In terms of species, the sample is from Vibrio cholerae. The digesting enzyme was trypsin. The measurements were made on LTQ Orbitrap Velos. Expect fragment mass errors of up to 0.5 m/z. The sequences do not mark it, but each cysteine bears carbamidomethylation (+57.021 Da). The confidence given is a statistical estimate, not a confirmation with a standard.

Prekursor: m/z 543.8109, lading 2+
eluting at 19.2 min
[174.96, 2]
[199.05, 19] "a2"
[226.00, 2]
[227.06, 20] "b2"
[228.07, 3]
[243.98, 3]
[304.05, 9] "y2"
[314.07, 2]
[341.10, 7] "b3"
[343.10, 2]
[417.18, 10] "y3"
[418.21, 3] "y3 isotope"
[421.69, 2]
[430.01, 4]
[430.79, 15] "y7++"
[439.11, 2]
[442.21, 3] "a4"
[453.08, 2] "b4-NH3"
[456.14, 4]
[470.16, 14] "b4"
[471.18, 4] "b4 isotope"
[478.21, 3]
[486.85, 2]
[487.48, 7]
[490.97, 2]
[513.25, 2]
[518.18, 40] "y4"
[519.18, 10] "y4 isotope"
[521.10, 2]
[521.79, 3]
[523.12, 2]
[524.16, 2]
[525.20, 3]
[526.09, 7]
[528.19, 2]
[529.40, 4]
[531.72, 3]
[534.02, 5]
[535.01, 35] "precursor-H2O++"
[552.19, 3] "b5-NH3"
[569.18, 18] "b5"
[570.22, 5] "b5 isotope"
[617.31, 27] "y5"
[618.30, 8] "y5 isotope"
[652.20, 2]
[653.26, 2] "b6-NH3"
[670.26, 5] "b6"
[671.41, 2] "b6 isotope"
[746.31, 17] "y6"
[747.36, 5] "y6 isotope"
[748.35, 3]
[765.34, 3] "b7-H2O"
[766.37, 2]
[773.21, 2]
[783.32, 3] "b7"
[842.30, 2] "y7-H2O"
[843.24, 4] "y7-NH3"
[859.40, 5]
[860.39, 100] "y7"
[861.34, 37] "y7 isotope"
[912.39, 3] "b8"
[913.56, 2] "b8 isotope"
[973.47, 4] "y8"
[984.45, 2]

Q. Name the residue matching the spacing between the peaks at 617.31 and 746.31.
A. Here the gap is 129.00, a match for glutamate (E) with its residue mass of 129.04.

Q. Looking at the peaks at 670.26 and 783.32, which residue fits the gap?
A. The residue mass of leucine or isoleucine (L/I) is 113.08, which matches the gap of 113.06.

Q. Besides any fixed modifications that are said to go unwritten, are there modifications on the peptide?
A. Modifications to report: none.

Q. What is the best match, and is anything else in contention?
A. ILNEVTIER
Posterior probability: 0.99

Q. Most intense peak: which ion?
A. m/z 860.39 is due to y7, that is, the last 7 residues (NEVTIER), charge 1+.

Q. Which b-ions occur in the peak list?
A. b2, b3, b4, b5, b6, b7 and b8.

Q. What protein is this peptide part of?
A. C4-dicarboxylate-binding periplasmic protein DctP (dctP, Q9KQR9), residues 262 to 270.